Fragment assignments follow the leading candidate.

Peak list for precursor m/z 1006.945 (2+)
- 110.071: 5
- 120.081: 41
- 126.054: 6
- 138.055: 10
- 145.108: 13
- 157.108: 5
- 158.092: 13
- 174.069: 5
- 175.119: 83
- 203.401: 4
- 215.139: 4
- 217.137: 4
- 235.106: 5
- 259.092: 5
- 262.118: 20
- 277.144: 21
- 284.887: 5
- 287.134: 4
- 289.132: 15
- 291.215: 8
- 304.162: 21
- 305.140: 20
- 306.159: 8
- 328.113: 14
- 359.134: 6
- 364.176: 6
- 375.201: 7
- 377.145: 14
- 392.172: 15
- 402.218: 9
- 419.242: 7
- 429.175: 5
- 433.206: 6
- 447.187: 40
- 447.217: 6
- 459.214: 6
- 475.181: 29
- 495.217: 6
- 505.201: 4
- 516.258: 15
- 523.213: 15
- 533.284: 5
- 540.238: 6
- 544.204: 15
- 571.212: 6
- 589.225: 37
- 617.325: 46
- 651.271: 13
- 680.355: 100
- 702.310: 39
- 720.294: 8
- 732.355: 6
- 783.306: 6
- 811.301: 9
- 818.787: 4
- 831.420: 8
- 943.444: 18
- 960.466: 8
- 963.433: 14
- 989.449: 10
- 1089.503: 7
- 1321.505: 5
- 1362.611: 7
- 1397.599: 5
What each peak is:
175.119  y1
304.162  y2
433.206  y3
617.325  y5
732.355  y6
831.420  y7
960.466  y8
1089.503  y9
1362.611  y11
305.140  b1
392.172  b2
523.213  b3
651.271  b4
811.301  b5
157.108  y1-H2O
158.092  y1-NH3
287.134  y2-NH3
943.444  y8-NH3
505.201  b3-H2O
277.144  a1
364.176  a2
495.217  a3
783.306  a5
145.108  tag ion
Best candidate: [+144.1021]-C[+57.0215]SMQC[+57.0215]LEEVDALEER
Assignment confidence: very strong, 99%
PTMs: an iTRAQ 4-plex tag on the N-terminus, carbamidomethylation on C1 and carbamidomethylation on C5
Formula: C77[13C]3H133N22[15N]O31S3
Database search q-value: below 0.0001
Source protein: Thiopurine S-methyltransferase (Tpmt, O55060)
Protein positions: 207-221
Measured neutral mass: 2011.875 Da
Order not fixed by the main ion series: A11-L12

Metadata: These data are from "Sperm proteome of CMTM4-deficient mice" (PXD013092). Sample species: Mus musculus. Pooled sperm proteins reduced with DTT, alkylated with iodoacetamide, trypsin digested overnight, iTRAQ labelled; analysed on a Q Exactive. Recorded for this sample: material: sperm; itraq mix: Cmtm4 knockout and wild type. The digestion used trypsin. Instrument: Q Exactive.